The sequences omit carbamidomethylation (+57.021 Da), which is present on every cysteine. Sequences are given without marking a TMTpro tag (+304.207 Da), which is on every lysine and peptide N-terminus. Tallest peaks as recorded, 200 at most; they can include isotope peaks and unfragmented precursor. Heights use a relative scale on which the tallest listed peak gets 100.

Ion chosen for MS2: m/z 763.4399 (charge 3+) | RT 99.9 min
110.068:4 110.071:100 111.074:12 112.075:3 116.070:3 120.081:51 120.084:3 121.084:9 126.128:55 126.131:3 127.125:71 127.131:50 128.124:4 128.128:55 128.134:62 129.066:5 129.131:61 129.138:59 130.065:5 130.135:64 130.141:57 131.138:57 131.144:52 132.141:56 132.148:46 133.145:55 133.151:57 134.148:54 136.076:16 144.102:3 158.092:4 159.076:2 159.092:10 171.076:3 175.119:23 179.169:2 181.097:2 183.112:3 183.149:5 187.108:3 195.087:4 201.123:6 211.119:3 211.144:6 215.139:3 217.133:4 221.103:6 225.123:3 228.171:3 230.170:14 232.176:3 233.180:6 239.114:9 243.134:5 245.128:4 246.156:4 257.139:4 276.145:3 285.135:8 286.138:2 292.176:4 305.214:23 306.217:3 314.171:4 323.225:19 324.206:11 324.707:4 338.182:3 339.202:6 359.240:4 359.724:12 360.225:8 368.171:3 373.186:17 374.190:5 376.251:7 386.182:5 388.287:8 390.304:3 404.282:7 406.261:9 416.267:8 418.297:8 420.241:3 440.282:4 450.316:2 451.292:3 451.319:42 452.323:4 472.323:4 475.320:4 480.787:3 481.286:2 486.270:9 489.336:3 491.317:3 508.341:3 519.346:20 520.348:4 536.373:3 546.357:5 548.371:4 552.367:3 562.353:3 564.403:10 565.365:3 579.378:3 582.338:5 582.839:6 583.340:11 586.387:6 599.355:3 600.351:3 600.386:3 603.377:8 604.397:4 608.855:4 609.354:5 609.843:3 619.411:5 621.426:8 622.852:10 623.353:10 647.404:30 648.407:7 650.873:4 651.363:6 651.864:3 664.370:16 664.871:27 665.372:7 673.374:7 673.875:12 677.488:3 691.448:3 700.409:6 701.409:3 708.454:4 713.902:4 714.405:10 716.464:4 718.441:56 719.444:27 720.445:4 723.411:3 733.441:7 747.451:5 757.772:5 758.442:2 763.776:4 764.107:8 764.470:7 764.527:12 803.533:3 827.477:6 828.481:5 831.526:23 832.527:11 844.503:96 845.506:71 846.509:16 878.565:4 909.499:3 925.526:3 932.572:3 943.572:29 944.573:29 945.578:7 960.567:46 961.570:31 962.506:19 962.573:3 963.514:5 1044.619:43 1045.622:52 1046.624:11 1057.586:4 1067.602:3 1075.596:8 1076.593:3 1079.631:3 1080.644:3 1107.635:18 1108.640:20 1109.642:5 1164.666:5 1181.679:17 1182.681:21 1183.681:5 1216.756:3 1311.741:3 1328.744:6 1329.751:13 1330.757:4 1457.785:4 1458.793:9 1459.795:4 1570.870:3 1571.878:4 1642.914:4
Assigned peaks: imm(H) (110.071) | y7 (844.503) | reporter ion (127.125) | y7 iso1 (845.506) | reporter ion (130.135) | reporter ion (128.134) | reporter ion (129.131) | reporter ion (129.138) | reporter ion (131.138) | reporter ion (133.151) | reporter ion (130.141) | reporter ion (132.141) | b4 (718.441) | reporter ion (128.128) | reporter ion (133.145) | reporter ion (126.128) | reporter ion (134.148) | y9 iso1 (1045.622) | reporter ion (131.144) | imm(F) (120.081) | reporter ion (127.131) | b6 (960.567) | reporter ion (132.148) | y9 (1044.619) | b6 iso1 (961.570) | b3 (647.404) | y8 iso1 (944.573) | y8 (943.572) | b4 iso1 (719.444) | y11(2+) (664.871) | tag ion (305.214) | y1 (175.119) | b5 (831.526) | y10 iso1 (1182.681) | b7 iso1 (1108.640) | b2 (519.346) | b7 (1107.635) | y10 (1181.679) | int PFQ (373.186) | b9-18(2+) (664.370) | y7 iso2 (846.509) | imm(H) iso1 (111.074) | y9 iso2 (1046.624) | b5 iso1 (832.527) | b8(2+) (622.852) | b8(2+) iso1 (623.353) | int HT (239.114) | b1 (406.261) | int PFQL (486.270) | imm(F) iso1 (121.084) | int FH (285.135) | y8 iso2 (945.578) | b3 iso1 (648.407) | b9(2+) (673.374) | y11(2+) iso1 (665.372) | int HT-18 (221.103) | y11 (1328.744) | y7-17 (827.477) | y10-18(2+) iso1 (582.839) | int TV (201.123) | y10-18(2+) (582.338) | int PFQ iso1 (374.190) | y6 (747.451) | y10 iso2 (1183.681) | int FHT (386.182) | int LE (243.134) | y7-17 iso1 (828.481) | b7 iso2 (1109.642) | a3 (619.411) | b10-18(2+) (713.902) | y13 iso1 (1571.878) | int FH-28 (257.139) | int PF-28 (217.133) | y3 (359.240) | y2 (246.156) | b4 iso2 (720.445) | int PF (245.128) | y4 (472.323) | b2 iso1 (520.348) | y12 (1457.785) | y1-17 (158.092) | reporter ion (128.124) | int ALE (314.171) | int LE-28 (215.139) | tag ion iso1 (306.217) | a5 (803.533) | reporter ion (126.131) | a6 (932.572) | int PFQLL (599.355) | int FHT-18 (368.171) | b6 iso2 (962.573) | int LE-18 (225.123) | int HTV (338.182) | y13 (1570.870) | int TV-18 (183.112) | int HT-28 (211.119) | y5 (600.386) | int FH iso1 (286.138)
Best candidate: TLQALEFHTVPFQLLAR, 99%
PTMs: only the fixed ones | Formula: C101[13C]7H171N25[15N]2O27 | Calculated mass: 2287.3013 Da | Error: -1.5 ppm | Backbone bonds with an ion: 16 of 16 | Source protein: Galectin-3-binding protein (LGALS3BP, Q08380) | Protein positions: 377-393 | Protein's organism: Homo sapiens | Stretches of unproven order: none

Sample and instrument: Sampled organism(s): Homo sapiens. Proteins were cut into peptides with trypsin. Instrument and fragmentation method: Orbitrap Exploris 480, HCD.